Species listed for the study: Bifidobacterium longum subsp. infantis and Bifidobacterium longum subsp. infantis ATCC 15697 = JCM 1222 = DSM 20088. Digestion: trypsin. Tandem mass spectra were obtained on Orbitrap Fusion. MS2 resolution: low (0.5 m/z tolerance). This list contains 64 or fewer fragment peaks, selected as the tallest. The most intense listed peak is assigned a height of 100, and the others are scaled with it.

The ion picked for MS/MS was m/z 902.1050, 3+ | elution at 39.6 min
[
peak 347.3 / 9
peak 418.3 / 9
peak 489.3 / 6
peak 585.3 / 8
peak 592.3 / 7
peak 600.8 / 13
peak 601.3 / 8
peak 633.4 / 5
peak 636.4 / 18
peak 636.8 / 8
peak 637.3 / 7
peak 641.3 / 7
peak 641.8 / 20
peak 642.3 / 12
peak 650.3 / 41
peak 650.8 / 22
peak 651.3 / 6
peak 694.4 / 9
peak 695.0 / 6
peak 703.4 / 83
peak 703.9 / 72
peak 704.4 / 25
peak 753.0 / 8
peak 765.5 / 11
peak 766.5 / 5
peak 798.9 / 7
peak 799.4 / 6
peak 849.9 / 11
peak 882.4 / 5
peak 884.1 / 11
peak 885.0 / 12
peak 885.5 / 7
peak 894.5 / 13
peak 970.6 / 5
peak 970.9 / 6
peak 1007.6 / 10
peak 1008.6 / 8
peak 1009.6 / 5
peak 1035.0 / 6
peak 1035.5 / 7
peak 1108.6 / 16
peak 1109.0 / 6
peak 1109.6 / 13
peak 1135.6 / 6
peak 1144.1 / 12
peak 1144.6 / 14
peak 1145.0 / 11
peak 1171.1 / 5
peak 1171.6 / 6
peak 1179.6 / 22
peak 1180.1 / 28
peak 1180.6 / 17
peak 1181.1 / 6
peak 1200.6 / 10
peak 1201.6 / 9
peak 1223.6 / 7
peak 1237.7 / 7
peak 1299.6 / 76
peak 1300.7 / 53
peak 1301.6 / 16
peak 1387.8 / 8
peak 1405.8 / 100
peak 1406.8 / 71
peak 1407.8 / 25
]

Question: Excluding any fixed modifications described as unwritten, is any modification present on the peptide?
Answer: No reportable modification.

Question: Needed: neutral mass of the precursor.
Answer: With 1.00728 as the proton mass, (m/z − 1.00728) × 3 = 2703.293 Da.

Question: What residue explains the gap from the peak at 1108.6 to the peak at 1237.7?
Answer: The spacing of 129.1 matches glutamate (E), whose residue mass is 129.0.

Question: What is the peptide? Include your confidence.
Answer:
1. LMNEHGAEGNFVPAETLEEFAASLK: 99%

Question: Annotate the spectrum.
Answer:
m/z 347.3: y3
m/z 418.3: y4
m/z 489.3: y5
m/z 636.4: y6
m/z 765.5: y7
m/z 894.5: y8
m/z 1007.6: y9
m/z 1108.6: y10
m/z 1237.7: y11
m/z 1405.8: y13
m/z 703.4: y13 2+
m/z 753.0: y14 2+
m/z 882.4: b8
m/z 1200.6: b11
m/z 600.8: b11 2+
m/z 1299.6: b12
m/z 650.3: b12 2+
m/z 798.9: b15 2+
m/z 970.6: b18 2+
m/z 1035.0: b19 2+
m/z 1144.1: b21 2+
m/z 1179.6: b22 2+
m/z 1387.8: y13-H2O
m/z 694.4: y13-H2O 2+
m/z 641.3: b12-H2O 2+
m/z 766.5: y7 13C
m/z 1008.6: y9 13C
m/z 1201.6: b11 13C
m/z 1300.7: b12 13C
m/z 1406.8: y13 13C

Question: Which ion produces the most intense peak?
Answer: The peak at m/z 1405.8 comes from y13, that is, the last 13 residues (PAETLEEFAASLK), charge 1+.